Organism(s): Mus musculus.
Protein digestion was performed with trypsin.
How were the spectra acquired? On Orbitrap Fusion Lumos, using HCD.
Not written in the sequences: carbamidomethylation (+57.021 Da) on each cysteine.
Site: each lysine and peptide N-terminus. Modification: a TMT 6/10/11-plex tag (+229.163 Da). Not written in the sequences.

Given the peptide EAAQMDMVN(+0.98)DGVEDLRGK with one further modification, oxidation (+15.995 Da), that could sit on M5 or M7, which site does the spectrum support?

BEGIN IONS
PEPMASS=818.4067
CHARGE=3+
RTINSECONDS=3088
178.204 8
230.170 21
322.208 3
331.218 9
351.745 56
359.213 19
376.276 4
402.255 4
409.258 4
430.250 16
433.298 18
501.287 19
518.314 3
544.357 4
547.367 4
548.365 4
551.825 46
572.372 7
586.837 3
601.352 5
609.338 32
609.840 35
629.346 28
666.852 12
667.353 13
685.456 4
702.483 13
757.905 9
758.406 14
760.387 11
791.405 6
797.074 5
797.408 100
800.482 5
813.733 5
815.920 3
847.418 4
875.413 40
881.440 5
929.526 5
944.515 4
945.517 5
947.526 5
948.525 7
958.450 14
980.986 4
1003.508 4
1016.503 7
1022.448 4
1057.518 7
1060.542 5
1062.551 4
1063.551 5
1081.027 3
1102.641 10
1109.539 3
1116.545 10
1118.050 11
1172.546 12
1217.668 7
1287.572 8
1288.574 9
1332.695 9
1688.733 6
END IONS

When tested against b5 at 760.387, y13^2 at 847.418 and b6 at 875.413, the placement at M7 holds and the placement at M5 does not. The position is M7, as in EAAQMDM(+15.99)VN(+0.98)DGVEDLRGK.

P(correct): 0.99
Peaks accounted for:
mz,ion
230.170,tag ion
331.218,a1
351.745,y4^2
359.213,b1
376.276,y1
402.255,a2
409.258,y5^2
430.250,b2
433.298,y2
501.287,b3
551.825,y8^2
572.372,y3-NH3
601.352,a4
609.338,y9^2
609.840,y9^2 M+1
629.346,b4
666.852,y10^2
667.353,y10^2 M+1
685.456,y4-NH3
702.483,y4
760.387,b5
797.074,parent-CH4SO^3
800.482,y5-NH3
847.418,y13^2
875.413,b6
929.526,y6-NH3
958.450,b7-CH4SO
1022.448,b7
1057.518,b8-CH4SO
1102.641,y8
1172.546,b9-CH4SO
1217.668,y9
1287.572,b10-CH4SO
1288.574,b10-CH4SO M+1
1332.695,y10